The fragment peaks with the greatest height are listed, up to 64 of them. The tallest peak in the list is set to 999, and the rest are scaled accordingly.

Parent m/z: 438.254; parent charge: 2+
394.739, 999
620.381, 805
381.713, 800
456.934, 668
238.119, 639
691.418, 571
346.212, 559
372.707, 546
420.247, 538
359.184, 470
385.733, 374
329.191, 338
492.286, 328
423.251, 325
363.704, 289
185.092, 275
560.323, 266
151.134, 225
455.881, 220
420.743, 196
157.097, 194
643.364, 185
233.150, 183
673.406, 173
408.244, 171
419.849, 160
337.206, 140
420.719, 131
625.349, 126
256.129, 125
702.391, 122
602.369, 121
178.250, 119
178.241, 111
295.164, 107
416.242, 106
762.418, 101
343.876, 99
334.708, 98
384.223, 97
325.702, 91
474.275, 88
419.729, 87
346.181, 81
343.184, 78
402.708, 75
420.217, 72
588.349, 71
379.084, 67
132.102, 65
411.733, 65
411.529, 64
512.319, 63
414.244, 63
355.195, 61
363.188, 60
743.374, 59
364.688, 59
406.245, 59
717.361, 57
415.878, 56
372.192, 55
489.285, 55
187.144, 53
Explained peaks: 132.102 y(1) | 157.097 a(2) | 185.092 b(2) | 233.150 y(2) | 238.119 b(3)-18 | 256.129 b(3) | 337.206 y(6)-18^2 | 346.181 y(3)-18 | 346.212 y(6)^2 | 363.704 b(7)-18^2 | 372.707 b(7)^2 | 384.223 b(4) | 385.733 y(7)-18^2 | 394.739 y(7)^2 | 474.275 y(4)-18 | 489.285 internal KKMT | 492.286 y(4) | 512.319 b(5) | 602.369 y(5)-18 | 620.381 y(5) | 625.349 b(6)-18 | 643.364 b(6) | 673.406 y(6)-18 | 691.418 y(6)
Candidate sequences:
1. SPAKKMTL (very strong, 99%)
PTMs: none; Bond coverage: 7 of 7; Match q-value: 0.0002; Organism: Homo sapiens; Residues the ladder does not order: none

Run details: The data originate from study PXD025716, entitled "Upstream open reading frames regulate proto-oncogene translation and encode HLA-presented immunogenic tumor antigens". Material from Homo sapiens was analysed. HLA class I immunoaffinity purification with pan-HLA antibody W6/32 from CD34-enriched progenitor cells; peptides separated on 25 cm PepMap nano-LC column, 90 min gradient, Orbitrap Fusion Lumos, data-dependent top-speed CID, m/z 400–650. Conditions of this sample: material: CD34-enriched hematopoietic progenitor cells from mobilized blood; clinical group: benign (no hematological malignancy); extract: HLA class I peptides (W6/32 immunoaffinity); method: nano-LC-MS/MS, Orbitrap Fusion Lumos, CID, positive. No protease was used to prepare these peptides. Fragmentation type: CID.